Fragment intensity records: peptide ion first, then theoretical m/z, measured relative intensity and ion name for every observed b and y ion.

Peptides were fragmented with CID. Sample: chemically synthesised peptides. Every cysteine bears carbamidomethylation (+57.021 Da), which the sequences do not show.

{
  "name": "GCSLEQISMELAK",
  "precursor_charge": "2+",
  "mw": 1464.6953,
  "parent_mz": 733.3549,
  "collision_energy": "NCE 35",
  "peakList": [[218.059, 5, "b2+"], [218.150, 5, "y2+"], [305.091, 5, "b3+"], [331.234, 9, "y3+"], [339.678, 1, "y6++"], [396.220, 1, "y7++"], [418.175, 4, "b4+"], [460.250, 18, "y8++"], [460.277, 18, "y4+"], [524.771, 2, "y9++"], [547.218, 14, "b5+"], [581.313, 1, "y10++"], [591.317, 16, "y5+"], [624.829, 9, "y11++"], [675.277, 15, "b6+"], [678.349, 100, "y6+"], [704.844, 23, "y12++"], [788.361, 35, "b7+"], [791.433, 39, "y7+"], [875.393, 13, "b8+"], [919.492, 51, "y8+"], [1006.433, 13, "b9+"], [1048.534, 51, "y9+"], [1135.476, 8, "b10+"], [1161.618, 15, "y10+"], [1248.560, 39, "b11+"], [1248.650, 39, "y11+"], [1319.597, 15, "b12+"]]
}

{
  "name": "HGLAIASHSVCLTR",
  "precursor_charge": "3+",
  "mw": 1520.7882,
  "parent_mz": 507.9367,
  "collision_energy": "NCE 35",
  "peakList": [[154.589, 1, "b3++"], [175.119, 5, "y1+"], [190.108, 1, "b4++"], [195.088, 17, "b2+"], [195.129, 17, "y3++"], [246.650, 1, "b5++"], [275.144, 1, "y4++"], [276.167, 4, "y2+"], [282.169, 1, "b6++"], [308.172, 10, "b3+"], [324.679, 1, "y5++"], [325.685, 1, "b7++"], [368.195, 1, "y6++"], [379.209, 11, "b4+"], [389.251, 7, "y3+"], [394.214, 33, "b8++"], [436.724, 32, "y7++"], [437.730, 54, "b9++"], [492.293, 22, "b5+"], [515.759, 6, "y9++"], [549.281, 44, "y4+"], [563.330, 30, "b6+"], [567.280, 12, "b11++"], [572.301, 8, "y10++"], [607.819, 25, "y11++"], [623.822, 5, "b12++"], [648.350, 48, "y5+"], [650.362, 38, "b7+"], [664.361, 47, "y12++"], [735.382, 100, "y6+"], [787.421, 2, "b8+"], [872.441, 10, "y7+"], [874.453, 1, "b9+"], [959.473, 7, "y8+"], [973.521, 1, "b10+"], [1030.510, 5, "y9+"], [1133.552, 1, "b11+"], [1143.594, 1, "y10+"], [1214.631, 1, "y11+"], [1246.636, 1, "b12+"]]
}

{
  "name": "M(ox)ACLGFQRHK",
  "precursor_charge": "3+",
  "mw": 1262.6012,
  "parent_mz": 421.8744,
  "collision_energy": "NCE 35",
  "peakList": [[147.113, 5, "y1+"], [219.080, 10, "b2+"], [284.172, 2, "y2+"], [284.669, 2, "y4++"], [358.204, 4, "y5++"], [386.714, 23, "y6++"], [440.273, 4, "y3+"], [443.256, 14, "y7++"], [490.726, 2, "b8++"], [492.194, 3, "b4+"], [523.272, 100, "y8++"], [558.790, 56, "y9++"], [559.255, 56, "b9++"], [568.331, 26, "y4+"], [696.284, 1, "b6+"], [715.400, 1, "y5+"], [772.421, 1, "y6+"], [824.343, 1, "b7+"], [885.505, 1, "y7+"], [980.444, 1, "b8+"]]
}

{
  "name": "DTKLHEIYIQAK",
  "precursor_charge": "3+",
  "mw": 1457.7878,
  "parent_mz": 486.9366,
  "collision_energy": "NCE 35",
  "peakList": [[147.113, 2, "y1+"], [173.092, 1, "b3++"], [217.082, 7, "b2+"], [218.150, 5, "y2+"], [230.150, 2, "y4++"], [298.164, 9, "b5++"], [311.682, 8, "y5++"], [345.177, 1, "b3+"], [346.208, 10, "y3+"], [362.685, 25, "b6++"], [368.224, 3, "y6++"], [419.227, 17, "b7++"], [432.745, 2, "y7++"], [458.261, 3, "b4+"], [459.293, 25, "y4+"], [501.274, 12, "y8++"], [557.816, 22, "y9++"], [595.320, 19, "b5+"], [621.864, 39, "y10++"], [622.356, 100, "y5+"], [656.848, 6, "b11++"], [672.388, 9, "y11++"], [724.362, 8, "b6+"], [735.440, 25, "y6+"], [837.446, 2, "b7+"], [864.483, 9, "y7+"], [1000.510, 1, "b8+"], [1001.541, 1, "y8+"], [1113.594, 1, "b9+"], [1114.625, 1, "y9+"]]
}

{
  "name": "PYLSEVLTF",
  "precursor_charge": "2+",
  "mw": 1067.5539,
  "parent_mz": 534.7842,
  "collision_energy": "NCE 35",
  "peakList": [[166.086, 30, "y1+"], [267.134, 18, "y2+"], [374.207, 9, "b3+"], [380.218, 66, "y3+"], [461.239, 26, "b4+"], [479.286, 29, "y4+"], [590.282, 9, "b5+"], [608.329, 4, "y5+"], [689.350, 100, "b6+"], [695.361, 5, "y6+"], [802.435, 16, "b7+"], [808.445, 8, "y7+"], [903.482, 55, "b8+"]]
}

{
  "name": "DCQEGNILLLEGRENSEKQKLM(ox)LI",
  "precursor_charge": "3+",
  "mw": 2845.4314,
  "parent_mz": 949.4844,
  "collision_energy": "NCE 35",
  "peakList": [[276.065, 3, "b2+"], [381.233, 1, "y6++"], [392.221, 1, "y3+"], [404.123, 3, "b3+"], [445.281, 1, "y7++"], [505.305, 2, "y4+"], [533.166, 7, "b4+"], [590.188, 1, "b5+"], [610.339, 3, "y10++"], [633.400, 3, "y5+"], [674.861, 1, "y11++"], [704.230, 4, "b6+"], [749.870, 9, "b13++"], [752.911, 2, "y12++"], [761.459, 4, "y6+"], [781.422, 33, "y13++"], [814.391, 7, "b14++"], [817.315, 12, "b7+"], [845.943, 36, "y14++"], [871.412, 3, "b15++"], [889.554, 12, "y7+"], [902.485, 40, "y15++"], [914.928, 10, "b16++"], [930.399, 9, "b8+"], [959.027, 12, "y16++"], [979.450, 2, "b17++"], [1015.569, 56, "y17++"], [1018.597, 3, "y8+"], [1043.483, 6, "b9+"], [1043.497, 6, "b18++"], [1072.111, 20, "y18++"], [1105.629, 3, "y9+"], [1107.526, 5, "b19++"], [1129.133, 17, "y19++"], [1156.567, 15, "b10+"], [1157.644, 100, "y20++"], [1171.574, 4, "b20++"], [1219.672, 8, "y10+"], [1222.165, 63, "y21++"], [1228.116, 9, "b21++"], [1285.609, 3, "b11+"], [1286.194, 57, "y22++"], [1301.634, 3, "b22++"], [1342.631, 1, "b12+"], [1348.714, 1, "y11+"], [1358.176, 1, "b23++"], [1498.732, 1, "b13+"], [1504.815, 1, "y12+"], [1561.837, 1, "y13+"], [1627.774, 2, "b14+"], [1741.817, 1, "b15+"], [1803.963, 1, "y15+"], [1957.892, 1, "b17+"]]
}